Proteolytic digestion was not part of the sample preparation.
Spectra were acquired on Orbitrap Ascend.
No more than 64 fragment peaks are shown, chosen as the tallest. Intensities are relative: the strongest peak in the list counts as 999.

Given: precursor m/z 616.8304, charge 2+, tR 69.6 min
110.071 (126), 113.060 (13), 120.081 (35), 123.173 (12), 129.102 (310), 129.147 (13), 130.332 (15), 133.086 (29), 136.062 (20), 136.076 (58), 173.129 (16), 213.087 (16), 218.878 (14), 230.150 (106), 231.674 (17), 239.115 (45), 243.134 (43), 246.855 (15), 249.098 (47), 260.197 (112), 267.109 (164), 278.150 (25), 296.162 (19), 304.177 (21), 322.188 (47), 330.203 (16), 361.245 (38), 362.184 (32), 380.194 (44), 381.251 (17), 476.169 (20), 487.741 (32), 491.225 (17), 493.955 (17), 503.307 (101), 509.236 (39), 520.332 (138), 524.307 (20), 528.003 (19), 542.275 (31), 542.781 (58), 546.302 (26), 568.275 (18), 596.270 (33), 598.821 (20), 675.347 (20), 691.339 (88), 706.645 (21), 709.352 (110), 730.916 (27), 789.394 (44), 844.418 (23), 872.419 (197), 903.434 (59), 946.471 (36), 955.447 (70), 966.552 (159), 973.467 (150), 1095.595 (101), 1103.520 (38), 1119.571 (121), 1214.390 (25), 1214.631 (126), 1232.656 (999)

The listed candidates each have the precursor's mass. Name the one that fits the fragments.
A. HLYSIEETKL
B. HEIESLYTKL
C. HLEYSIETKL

Answer B: HEIESLYTKL.

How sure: secure
Annotation: 110.07 imm. H; 136.08 imm. Y; 239.12 a2; 249.10 b2-H2O; 260.20 y2; 267.11 b2; 361.25 y3; 362.18 b3-H2O; 380.19 b3; 491.23 b4-H2O; 509.24 b4; 524.31 y4; 542.28 b9-H2O 2+; 568.28 a5; 596.27 b5; 691.34 b6-H2O; 709.35 b6; 844.42 a7; 872.42 b7; 955.45 b8-H2O; 966.55 y8; 973.47 b8; 1095.60 y9; 1232.66 prec